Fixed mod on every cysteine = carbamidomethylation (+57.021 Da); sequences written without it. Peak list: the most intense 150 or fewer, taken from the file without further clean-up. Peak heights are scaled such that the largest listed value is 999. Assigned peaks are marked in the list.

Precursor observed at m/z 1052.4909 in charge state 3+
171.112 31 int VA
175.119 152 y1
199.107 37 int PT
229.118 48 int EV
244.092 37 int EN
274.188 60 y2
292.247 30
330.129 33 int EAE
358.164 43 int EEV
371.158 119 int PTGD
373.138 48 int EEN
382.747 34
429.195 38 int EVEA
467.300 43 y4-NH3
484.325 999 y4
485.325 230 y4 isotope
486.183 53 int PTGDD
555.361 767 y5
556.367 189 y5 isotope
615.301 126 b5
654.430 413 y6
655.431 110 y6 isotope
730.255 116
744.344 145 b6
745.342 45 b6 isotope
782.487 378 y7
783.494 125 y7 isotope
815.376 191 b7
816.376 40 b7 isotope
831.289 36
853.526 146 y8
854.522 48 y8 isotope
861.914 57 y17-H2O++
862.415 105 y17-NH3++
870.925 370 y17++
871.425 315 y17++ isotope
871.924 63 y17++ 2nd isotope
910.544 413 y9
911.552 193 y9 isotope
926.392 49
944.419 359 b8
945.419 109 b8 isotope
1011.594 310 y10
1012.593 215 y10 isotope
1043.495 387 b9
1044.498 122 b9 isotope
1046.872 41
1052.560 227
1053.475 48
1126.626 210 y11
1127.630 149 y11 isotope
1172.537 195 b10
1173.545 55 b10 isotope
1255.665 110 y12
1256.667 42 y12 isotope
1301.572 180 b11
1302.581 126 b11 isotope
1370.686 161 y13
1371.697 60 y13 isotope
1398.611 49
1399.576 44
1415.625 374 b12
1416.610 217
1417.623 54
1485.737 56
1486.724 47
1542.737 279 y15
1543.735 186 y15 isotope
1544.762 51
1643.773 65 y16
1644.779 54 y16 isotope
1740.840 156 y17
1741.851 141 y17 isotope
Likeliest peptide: KEEEVEAEVEENPTGDDEDTGAQVAPIVR (0.99)
Modified residues: none
Calculated monoisotopic mass: 3154.4426 Da
Matched intensity: 90%
Cleavages seen: 22 of 28
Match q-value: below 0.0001
Source protein: Ran binding protein-1 (RanBP1, Q94K24)
Protein positions: 13-41
Precursor neutral mass: 3154.451 Da
Residues the ladder does not order: K1-V5, G15-D16, P26-I27

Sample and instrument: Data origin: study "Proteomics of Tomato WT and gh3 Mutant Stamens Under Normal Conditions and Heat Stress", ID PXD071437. The sample was obtained from Solanum lycopersicum. Sample details: strain: Micro-Tom; material: stamens from 10 mm floral buds. Proteins were proteolysed with trypsin. Which instrument? Q Exactive.